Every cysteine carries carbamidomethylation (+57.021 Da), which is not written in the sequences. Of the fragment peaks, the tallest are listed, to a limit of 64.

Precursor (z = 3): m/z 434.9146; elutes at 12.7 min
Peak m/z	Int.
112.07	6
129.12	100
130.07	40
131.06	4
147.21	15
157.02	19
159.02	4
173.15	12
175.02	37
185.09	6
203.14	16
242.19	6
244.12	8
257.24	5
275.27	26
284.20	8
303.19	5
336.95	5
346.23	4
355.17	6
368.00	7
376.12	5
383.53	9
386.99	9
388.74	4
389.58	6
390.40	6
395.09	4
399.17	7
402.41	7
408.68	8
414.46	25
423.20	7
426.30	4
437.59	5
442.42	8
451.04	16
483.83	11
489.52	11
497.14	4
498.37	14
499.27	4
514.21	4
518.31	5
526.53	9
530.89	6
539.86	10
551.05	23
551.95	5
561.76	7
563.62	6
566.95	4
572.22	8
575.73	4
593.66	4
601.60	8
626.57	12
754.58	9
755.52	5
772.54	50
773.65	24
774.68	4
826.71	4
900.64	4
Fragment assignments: y1 +K (147.21), y2 +K (275.27), y3 +D (390.40), y4 +V (489.52), y7 +PAD (772.54), y7++ (386.99), y8 +K (900.64), y8++ (451.04), y10++ +SL (551.05), y11++ +T (601.60), b2 +TT (203.14), y1-H2O (129.12), y9-H2O++ (498.37), a2 (175.02), y7 13C (773.65)
Candidates, best first:
1. TTSLKPADVDKK - 99%
Monoisotopic mass: 1301.7191 Da
Share of listed intensity explained: 49%
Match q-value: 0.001
Protein match: Large ribosomal subunit protein uL13 (rplM, A9W605)

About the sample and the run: Organism(s): Methylorubrum extorquens PA1. Sample details: strain: PA1; material: bacterial cells. The enzyme used for digestion was trypsin. Instrument: Orbitrap Fusion; fragmentation: HCD. Fragments were measured at unit resolution, so match them within 0.5 m/z.